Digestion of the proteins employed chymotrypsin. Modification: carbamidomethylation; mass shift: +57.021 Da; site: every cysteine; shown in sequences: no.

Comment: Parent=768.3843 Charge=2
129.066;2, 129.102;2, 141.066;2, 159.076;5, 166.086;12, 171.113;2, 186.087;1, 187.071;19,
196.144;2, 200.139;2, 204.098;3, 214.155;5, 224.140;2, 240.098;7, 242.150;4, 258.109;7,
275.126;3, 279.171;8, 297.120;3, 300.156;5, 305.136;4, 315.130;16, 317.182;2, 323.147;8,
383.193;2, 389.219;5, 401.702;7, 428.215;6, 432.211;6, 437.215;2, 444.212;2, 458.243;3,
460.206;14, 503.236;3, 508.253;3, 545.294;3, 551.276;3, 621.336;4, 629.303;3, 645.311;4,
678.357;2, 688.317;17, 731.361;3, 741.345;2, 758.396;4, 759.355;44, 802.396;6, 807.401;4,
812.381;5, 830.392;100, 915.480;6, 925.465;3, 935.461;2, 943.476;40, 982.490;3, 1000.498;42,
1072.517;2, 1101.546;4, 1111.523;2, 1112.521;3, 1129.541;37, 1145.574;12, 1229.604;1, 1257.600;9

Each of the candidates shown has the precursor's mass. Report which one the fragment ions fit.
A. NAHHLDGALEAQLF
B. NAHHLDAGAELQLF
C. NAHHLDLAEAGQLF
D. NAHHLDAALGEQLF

The answer is D.

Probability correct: 0.99
Peak labels:
y1 166.09
y2 279.17
b2 186.09
b3 323.15
b4 460.21
b6 688.32
b7 759.36
b8 830.39
b9 943.48
b10 1000.50
b11 1129.54
b12 1257.60
b12²⁺ 629.30
y3-H2O 389.22
b3-H2O 305.14
b7-H2O 741.35
b8-H2O 812.38
b9-H2O 925.47
b10-H2O 982.49
b11-H2O 1111.52
b11-NH3 1112.52
a4 432.21
a7 731.36
a8 802.40
a9 915.48
a11 1101.55
a12 1229.60
internal DA-CO 159.08
internal LG 171.11
internal DA 187.07
internal QL-CO 214.16
internal EQ-H2O 240.10
internal QL 242.15
internal EQ 258.11
internal HH 275.13
internal GEQ-H2O 297.12
internal LDA 300.16
internal GEQ 315.13
internal LGEQ 428.22
internal HLDA 437.22
internal HHLD 503.24